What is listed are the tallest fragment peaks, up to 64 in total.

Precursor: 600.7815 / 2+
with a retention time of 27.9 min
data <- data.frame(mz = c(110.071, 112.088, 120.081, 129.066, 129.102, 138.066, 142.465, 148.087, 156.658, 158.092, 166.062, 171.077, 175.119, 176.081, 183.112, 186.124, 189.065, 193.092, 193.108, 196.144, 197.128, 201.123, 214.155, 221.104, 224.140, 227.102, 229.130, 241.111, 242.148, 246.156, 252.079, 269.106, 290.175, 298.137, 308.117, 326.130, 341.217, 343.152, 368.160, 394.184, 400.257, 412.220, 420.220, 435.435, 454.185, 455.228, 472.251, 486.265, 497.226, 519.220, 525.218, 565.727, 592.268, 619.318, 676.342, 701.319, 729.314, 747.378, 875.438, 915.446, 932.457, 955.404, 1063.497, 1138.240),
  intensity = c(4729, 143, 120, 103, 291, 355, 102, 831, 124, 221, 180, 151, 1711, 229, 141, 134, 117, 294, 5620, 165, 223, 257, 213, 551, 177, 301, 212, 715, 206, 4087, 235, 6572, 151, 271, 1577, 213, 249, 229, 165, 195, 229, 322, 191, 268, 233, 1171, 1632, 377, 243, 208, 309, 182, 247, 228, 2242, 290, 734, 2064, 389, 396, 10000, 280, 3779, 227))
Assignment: HMGQAGFPEAR
Estimated confidence: 0.99
Alternatives: none
Calculated mass: 1199.5506 Da; Mass error: -1.8 ppm; Intensity explained: 76%; Taxon: Homo sapiens; Precursor neutral mass: 1199.548 Da
Peak identities:
- imm(H), 110.071
- imm(R-NH3), 112.088
- imm(F), 120.081
- int. AG, 129.066
- y1-NH3, 158.092
- y1, 175.119
- int. PE, 227.102
- y2-NH3, 229.130
- a2, 241.111
- y2, 246.156
- b2, 269.106
- int. PEA, 298.137
- b3-H2O, 308.117
- b3, 326.130
- b4, 454.185
- y4-NH3, 455.228
- y4, 472.251
- a5, 497.226
- b5, 525.218
- prec-NH3²⁺, 592.268
- y5, 619.318
- y6, 676.342
- a7, 701.319
- b7, 729.314
- y7, 747.378
- y8, 875.438
- y9, 932.457
- b9, 955.404
- y10, 1063.497

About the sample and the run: The sample derives from Homo sapiens. Method used for fragmentation: HCD.